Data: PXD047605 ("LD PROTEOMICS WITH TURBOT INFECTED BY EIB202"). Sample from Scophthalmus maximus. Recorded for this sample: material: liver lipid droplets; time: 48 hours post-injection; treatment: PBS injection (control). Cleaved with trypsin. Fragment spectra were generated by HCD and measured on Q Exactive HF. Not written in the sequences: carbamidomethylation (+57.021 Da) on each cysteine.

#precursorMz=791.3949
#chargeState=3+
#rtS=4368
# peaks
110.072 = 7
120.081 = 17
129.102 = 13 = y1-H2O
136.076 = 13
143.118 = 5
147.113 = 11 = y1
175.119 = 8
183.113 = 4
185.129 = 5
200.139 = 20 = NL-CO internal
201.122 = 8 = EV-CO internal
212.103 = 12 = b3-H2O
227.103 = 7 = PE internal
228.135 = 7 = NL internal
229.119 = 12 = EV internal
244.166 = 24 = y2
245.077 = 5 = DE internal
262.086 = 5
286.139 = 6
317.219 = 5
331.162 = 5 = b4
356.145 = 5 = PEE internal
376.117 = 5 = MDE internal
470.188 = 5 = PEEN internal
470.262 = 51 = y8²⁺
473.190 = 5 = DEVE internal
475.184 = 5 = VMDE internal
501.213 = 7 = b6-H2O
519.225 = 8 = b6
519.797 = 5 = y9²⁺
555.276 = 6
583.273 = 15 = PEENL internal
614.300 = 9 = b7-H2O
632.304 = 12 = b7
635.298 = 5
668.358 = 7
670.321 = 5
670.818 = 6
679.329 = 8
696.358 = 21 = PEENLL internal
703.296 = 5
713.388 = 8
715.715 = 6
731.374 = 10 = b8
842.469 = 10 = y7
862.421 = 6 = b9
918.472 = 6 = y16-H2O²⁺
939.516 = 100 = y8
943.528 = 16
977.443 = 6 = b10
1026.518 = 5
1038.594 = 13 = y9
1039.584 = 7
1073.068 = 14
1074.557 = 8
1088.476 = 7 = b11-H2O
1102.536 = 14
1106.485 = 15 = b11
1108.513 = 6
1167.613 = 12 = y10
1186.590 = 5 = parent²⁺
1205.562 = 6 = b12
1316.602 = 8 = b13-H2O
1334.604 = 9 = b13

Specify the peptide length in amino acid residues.
22 amino acid residues.

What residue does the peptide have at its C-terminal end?
The residue is lysine (K).

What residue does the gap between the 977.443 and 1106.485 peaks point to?
Observed difference: 129.042. Matching residue: glutamate (E). Residue mass: 129.043.

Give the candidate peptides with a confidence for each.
{"ASATGMIVMDEVEVPEENLLPK": "99%"}

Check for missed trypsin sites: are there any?
None present.

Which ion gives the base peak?
The ion y8 gives the peak at m/z 939.516; it corresponds to the last 8 residues (PEENLLPK), charge 1+.

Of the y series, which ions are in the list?
y1, y2, y7, y8, y9 and y10.

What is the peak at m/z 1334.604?
m/z 1334.604 = b13; the first 13 residues (ASATGMIVMDEVE), charge 1+.